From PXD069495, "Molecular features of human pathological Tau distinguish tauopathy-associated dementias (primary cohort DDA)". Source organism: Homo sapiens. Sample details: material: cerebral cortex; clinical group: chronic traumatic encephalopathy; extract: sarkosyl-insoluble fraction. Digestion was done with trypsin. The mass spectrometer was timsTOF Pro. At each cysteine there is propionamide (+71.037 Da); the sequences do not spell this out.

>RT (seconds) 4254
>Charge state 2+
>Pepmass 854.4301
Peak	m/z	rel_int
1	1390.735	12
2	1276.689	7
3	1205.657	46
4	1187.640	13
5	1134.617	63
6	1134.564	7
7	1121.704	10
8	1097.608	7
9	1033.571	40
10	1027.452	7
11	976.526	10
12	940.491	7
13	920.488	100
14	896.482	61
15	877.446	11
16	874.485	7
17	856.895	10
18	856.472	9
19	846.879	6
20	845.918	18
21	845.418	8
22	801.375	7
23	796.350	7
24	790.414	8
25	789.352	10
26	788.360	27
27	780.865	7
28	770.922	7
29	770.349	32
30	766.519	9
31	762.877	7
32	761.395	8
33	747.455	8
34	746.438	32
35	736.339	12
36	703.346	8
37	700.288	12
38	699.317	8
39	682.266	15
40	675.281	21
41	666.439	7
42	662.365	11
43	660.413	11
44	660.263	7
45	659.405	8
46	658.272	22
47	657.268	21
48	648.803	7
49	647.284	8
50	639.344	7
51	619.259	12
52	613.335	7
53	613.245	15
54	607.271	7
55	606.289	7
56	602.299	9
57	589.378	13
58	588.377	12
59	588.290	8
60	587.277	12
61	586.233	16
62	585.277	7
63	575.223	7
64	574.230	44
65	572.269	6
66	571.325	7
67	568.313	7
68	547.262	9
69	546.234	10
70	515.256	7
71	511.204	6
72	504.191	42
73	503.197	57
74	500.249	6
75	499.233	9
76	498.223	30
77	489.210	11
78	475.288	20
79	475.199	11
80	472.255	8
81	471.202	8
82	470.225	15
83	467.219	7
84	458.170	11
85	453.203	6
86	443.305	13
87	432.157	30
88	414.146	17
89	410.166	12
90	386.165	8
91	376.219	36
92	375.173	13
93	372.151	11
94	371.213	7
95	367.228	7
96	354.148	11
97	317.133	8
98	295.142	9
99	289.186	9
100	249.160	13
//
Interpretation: ADMGGAATICSAIVSAAK
Probability correct: 99%
Competing matches: none
Share of listed intensity explained: 48% | Protein match: Cytosol aminopeptidase (LAP3, P28838) | Organism: Homo sapiens | Neutral mass: 1706.846 Da
Fragment assignments:
mz,ion
289.186,y3
376.219,y4
475.288,y5
588.377,y6
659.405,y7
746.438,y8
920.488,y9
1033.571,y10
1134.617,y11
1205.657,y12
1276.689,y13
1390.735,y15
761.395,y16(2+)
432.157,b5
503.197,b6
574.230,b7
675.281,b8
788.360,b9
1187.640,y12-18
414.146,b5-18
657.268,b8-18
770.349,b9-18
475.199,a6
546.234,a7
647.284,a8
845.418,prec-18(2+)
845.918,prec-17(2+)